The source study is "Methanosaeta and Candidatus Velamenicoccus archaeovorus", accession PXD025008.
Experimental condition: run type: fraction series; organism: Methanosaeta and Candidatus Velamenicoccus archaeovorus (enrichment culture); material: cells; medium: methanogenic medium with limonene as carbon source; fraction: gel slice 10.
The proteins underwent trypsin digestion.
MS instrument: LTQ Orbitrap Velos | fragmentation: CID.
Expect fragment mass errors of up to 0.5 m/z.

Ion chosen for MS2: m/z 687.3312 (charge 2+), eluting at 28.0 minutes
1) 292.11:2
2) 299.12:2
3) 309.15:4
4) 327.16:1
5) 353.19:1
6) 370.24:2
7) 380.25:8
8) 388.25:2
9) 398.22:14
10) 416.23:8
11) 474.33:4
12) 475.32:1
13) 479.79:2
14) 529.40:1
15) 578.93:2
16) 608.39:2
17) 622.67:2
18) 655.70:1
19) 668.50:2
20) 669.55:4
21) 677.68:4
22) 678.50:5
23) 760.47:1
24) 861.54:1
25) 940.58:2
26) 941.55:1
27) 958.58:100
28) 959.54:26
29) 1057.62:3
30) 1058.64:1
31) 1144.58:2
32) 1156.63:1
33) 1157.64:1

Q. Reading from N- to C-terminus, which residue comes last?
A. Lysine, symbol K.

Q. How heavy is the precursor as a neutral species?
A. By the relation M = (m/z − 1.00728) × 2, M is 1372.648 Da.

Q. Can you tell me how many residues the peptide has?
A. Length: 13 residues.

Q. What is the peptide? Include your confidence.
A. ASASVPTGTYEYK (very strong)

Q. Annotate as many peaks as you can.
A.
| m/z | ion |
|---|---|
| 958.58 | y_8 |
| 479.79 | y_8^2+ |
| 1057.62 | y_9 |
| 1144.58 | y_10 |
| 608.39 | y_11^2+ |
| 416.23 | b_5 |
| 292.11 | y_2-H2O |
| 940.58 | y_8-H2O |
| 398.22 | b_5-H2O |
| 678.50 | parent-H2O^2+ |
| 959.54 | y_8 isotope |
| 1058.64 | y_9 isotope |

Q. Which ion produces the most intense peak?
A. That's y_8 at m/z 958.58, in other words the last 8 residues (PTGTYEYK), charge 1+.

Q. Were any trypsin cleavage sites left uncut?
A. No, none.

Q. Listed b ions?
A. b5.